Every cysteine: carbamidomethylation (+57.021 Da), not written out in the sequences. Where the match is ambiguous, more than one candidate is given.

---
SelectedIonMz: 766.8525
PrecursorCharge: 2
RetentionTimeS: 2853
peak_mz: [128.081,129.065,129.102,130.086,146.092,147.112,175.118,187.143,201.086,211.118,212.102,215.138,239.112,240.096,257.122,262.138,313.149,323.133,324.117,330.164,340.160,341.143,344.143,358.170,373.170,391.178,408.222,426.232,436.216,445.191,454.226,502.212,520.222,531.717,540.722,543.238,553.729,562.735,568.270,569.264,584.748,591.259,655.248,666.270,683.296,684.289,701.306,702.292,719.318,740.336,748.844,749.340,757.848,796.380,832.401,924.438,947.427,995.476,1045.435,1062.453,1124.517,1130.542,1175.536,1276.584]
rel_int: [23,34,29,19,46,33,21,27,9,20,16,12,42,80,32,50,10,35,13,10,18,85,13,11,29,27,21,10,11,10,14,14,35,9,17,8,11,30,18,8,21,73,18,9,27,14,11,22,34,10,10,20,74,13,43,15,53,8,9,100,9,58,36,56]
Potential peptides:
1. QQTLDDLQAEEDK	confident, 99%
PTMs: none
Chemical formula: C62H101N17O28
Calculated mass: 1531.7002 Da
Precursor mass error: -6.4 ppm
Cleavages seen: 11 of 12
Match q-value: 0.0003
Precursor neutral mass: 1531.690 Da
Specificity: one end was not made by the enzyme
Residues whose order the peaks leave open: none
Identified fragments:
| m/z | ion |
|---|---|
| 1062.453 | y9 |
| 341.143 | b3-NH3 |
| 240.096 | b2-NH3 |
| 757.848 | p-H2O²⁺ |
| 591.259 | y5 |
| 1276.584 | y11 |
| 947.427 | y8 |
| 262.138 | y2 |
| 832.401 | y7 |
| 239.112 | b2-H2O |
| 1175.536 | y10 |
| 520.222 | y4 |
| 719.318 | y6 |
| 147.112 | y1 |
| 257.122 | b2 |
| 373.170 | y3-H2O |
| 129.102 | y1-H2O |
| 187.143 | int TL-CO |
| 391.178 | y3 |
| 683.296 | b6-H2O |
| 702.292 | y6-NH3 |
| 130.086 | y1-NH3 |
| 340.160 | b3-H2O |
| 568.270 | b5-H2O |
| 924.438 | b8-H2O |
| 502.212 | y4-H2O |
| 454.226 | b4-NH3 |
| 344.143 | int LDD |
| 796.380 | b7-H2O |
| 215.138 | int TL |
| 701.306 | b6 |
| 358.170 | b3 |
| 330.164 | int TLD |
| 445.191 | int TLDD |
| 1045.435 | y9-NH3 |
| 201.086 | int AE |
| 1124.517 | b10-H2O |
| 995.476 | b9-H2O |

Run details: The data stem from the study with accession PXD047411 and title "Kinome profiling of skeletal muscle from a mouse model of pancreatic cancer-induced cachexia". Organism(s): Mus musculus. The study examines how pancreatic cancer-induced cachexia changes the active kinome of skeletal muscle. Mice received orthotopic pancreatic cancer cells or a sham surgery. Quadriceps muscle was collected when tumour-bearing mice showed cachexia and was profiled by kinase inhibitor bead enrichment and LC-MS/MS. The sample: strain: C57BL/6J; material: quadriceps muscle; extract: multiplexed kinase inhibitor bead enrichment. The sample was digested using trypsin. Measured on Q Exactive HF (HCD).